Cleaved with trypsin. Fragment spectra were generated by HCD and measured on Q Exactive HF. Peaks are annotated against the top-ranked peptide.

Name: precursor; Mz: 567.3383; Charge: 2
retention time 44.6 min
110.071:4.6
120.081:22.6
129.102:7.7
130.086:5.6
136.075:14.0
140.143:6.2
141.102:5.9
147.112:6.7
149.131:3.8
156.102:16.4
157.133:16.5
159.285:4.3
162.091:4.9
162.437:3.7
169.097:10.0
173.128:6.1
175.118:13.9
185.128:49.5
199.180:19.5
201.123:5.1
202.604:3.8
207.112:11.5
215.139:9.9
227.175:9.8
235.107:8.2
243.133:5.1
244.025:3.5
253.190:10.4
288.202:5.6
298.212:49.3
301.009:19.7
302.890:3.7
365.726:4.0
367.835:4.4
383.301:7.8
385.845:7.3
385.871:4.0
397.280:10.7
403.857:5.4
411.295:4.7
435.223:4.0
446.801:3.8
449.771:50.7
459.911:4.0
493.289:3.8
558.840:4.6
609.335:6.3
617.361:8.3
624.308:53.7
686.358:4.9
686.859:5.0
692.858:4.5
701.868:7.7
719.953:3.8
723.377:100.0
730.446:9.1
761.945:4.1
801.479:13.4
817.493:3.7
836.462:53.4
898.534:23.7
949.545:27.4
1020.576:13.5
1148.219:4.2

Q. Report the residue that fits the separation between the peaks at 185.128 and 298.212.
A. Gap: 113.084 | Match: leucine or isoleucine (L/I) | Residue mass: 113.084

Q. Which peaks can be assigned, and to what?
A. 175.118 -> y1 +R; 624.308 -> y5; 723.377 -> y6 +V; 836.462 -> y7 +I; 949.545 -> y8 +L; 1020.576 -> y9 +A; 185.128 -> b2 +IA; 298.212 -> b3 +L; 411.295 -> b4 +I; 157.133 -> a2; 383.301 -> a4; 199.180 -> internal-LI-CO; 227.175 -> internal-LI; 397.280 -> internal-ALIV; 136.075 -> imm. Y

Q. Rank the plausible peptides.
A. {"IALIVGQTYR": 0.99}